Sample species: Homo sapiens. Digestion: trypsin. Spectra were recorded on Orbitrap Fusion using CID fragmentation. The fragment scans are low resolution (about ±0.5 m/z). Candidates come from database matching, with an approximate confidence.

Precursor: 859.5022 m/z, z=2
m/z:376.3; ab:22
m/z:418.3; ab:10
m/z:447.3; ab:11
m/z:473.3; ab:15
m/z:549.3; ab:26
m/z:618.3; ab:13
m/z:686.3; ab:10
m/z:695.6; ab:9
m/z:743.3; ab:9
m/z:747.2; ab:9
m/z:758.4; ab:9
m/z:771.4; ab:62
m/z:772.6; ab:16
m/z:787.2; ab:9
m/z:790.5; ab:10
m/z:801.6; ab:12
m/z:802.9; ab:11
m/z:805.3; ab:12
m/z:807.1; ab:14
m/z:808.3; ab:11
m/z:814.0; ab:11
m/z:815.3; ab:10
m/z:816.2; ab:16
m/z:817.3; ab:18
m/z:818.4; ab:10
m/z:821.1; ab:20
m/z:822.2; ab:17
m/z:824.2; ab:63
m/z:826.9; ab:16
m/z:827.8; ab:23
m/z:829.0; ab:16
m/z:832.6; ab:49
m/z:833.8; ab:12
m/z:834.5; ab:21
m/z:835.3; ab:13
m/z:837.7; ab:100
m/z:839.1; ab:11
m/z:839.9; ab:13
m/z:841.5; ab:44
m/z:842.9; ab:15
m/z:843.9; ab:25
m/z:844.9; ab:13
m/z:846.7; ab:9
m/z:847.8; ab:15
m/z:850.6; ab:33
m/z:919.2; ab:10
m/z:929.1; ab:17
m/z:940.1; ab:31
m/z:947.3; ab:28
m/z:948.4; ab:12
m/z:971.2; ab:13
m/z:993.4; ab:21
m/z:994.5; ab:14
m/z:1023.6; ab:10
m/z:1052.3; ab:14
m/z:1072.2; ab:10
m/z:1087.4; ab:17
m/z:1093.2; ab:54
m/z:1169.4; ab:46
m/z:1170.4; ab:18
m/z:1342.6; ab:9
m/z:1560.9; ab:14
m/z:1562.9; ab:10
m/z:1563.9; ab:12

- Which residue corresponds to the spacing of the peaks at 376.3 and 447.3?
  The gap equals 71.0 and corresponds to alanine (A), which has a residue mass of 71.0.

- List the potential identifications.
  (+229.16)-STMPTSLPNLAK(+229.16)
Posterior probability: 99%
Not ruled out: nothing close

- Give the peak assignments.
  376.3 (y1), 418.3 (b2), 447.3 (y2), 549.3 (b3), 618.3 (a4), 747.2 (b5), 771.4 (y5), 816.2 (b6-H2O), 834.5 (b6), 850.6 (p-H2O²⁺), 947.3 (b7), 948.4 (b7 iso1), 1169.4 (y9), 1170.4 (y9 iso1), 1342.6 (b11)

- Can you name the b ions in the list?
  b2, b3, b5, b6, b7 and b11.